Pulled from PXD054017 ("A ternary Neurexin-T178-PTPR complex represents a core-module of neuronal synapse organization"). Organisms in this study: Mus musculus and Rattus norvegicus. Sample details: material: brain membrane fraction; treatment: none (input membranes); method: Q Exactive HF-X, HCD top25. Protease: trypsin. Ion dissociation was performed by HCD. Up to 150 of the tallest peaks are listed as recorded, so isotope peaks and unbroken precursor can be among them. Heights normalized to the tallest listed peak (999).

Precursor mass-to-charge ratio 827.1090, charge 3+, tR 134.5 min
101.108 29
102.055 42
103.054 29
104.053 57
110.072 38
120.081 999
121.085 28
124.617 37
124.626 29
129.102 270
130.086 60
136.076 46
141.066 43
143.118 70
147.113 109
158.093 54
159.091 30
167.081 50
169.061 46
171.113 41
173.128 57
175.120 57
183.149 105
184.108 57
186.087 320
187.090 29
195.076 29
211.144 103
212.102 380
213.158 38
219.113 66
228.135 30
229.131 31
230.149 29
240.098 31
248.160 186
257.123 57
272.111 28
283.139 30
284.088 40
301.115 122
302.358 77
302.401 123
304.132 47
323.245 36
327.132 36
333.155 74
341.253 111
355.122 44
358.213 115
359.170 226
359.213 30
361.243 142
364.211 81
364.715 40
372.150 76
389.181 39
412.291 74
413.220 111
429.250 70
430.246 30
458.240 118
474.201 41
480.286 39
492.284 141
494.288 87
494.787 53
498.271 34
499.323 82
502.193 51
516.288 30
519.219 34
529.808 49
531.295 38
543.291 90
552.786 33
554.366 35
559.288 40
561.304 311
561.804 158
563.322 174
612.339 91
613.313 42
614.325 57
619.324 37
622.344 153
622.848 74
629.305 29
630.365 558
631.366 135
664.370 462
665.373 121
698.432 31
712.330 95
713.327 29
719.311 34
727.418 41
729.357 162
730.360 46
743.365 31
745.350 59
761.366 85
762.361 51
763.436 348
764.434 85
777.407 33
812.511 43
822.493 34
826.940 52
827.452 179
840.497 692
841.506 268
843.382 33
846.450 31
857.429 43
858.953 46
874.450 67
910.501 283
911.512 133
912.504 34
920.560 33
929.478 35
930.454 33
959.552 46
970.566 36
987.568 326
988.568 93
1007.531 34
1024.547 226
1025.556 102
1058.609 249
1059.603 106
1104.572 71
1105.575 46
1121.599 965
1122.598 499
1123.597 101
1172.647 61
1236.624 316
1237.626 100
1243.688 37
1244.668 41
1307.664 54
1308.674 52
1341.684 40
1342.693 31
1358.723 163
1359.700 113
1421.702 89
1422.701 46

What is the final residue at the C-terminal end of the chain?
K (lysine).

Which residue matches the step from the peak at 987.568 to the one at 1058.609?
A gap of 71.041 fits alanine (A), residue mass 71.037.

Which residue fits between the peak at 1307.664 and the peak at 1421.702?
The gap comes to 114.038. The residue that fits is asparagine (N), residue mass 114.043.

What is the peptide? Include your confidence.
1. KLVASMPLFANADPNFVTAMLTK, probability 99%

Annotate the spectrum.
101.108: a1; 104.053: Imm-M; 120.081: Imm-F; 121.085: Imm-F isotope; 129.102: y1-18; 130.086: y1-17; 143.118: internal VA-28; 147.113: y1; 158.093: internal AN-28; 171.113: internal VA; 183.149: internal PL-28; 184.108: internal PN-28; 186.087: internal AN; 187.090: internal AN isotope; 211.144: internal PL; 212.102: internal PN; 213.158: internal LV; 219.113: internal FA; 230.149: y2-18; 248.160: y2; 257.123: internal ANA; 301.115: internal NAD; 304.132: internal TAM; 323.245: b3-18; 327.132: internal DPN; 333.155: internal FAN; 341.253: b3; 358.213: internal PLF; 359.170: internal PNF; 359.213: internal PLF isotope; 361.243: y3; 364.211: b7^2; 364.715: b7^2 isotope; 372.150: internal ANAD; 389.181: internal VASM; 412.291: b4; 429.250: internal PLFA; 458.240: internal PNFV; 474.201: internal DPNF; 492.284: y4; 494.288: b9^2; 494.787: b9^2 isotope; 499.323: b5; 529.808: b10^2; 543.291: internal PLFAN; 552.786: y10-17^2; 559.288: internal PNFVT; 561.304: y10^2; 561.804: y10^2 isotope; 563.322: y5; 614.325: internal PLFANA; 622.344: b12^2; 622.848: b12^2 isotope; 630.365: b6; 631.366: b6 isotope; 664.370: y6; 665.373: y6 isotope; 727.418: b7; 763.436: y7; 764.434: y7 isotope; 812.511: a8; 822.493: b8-18; 840.497: b8; 841.506: b8 isotope; 910.501: y8; 911.512: y8 isotope; 912.504: y8 2nd isotope; 987.568: b9; 988.568: b9 isotope; 1007.531: y9-17; 1024.547: y9; 1025.556: y9 isotope; 1058.609: b10; 1059.603: b10 isotope; 1104.572: y10-17; 1105.575: y10-17 isotope; 1121.599: y10; 1122.598: y10 isotope; 1123.597: y10 2nd isotope; 1172.647: b11; 1236.624: y11; 1237.626: y11 isotope; 1243.688: b12; 1307.664: y12; 1308.674: y12 isotope; 1341.684: b13-17; 1342.693: b13-17 isotope; 1358.723: b13; 1421.702: y13; 1422.701: y13 isotope

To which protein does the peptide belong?
Potassium/sodium hyperpolarization-activated cyclic nucleotide-gated channel 2 (Hcn2, O88703, Mus musculus), residues 510 to 532 (other genes whose proteins hold it: 1).

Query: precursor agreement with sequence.
Error +1.5 ppm vs. calculated m/z 827.1078.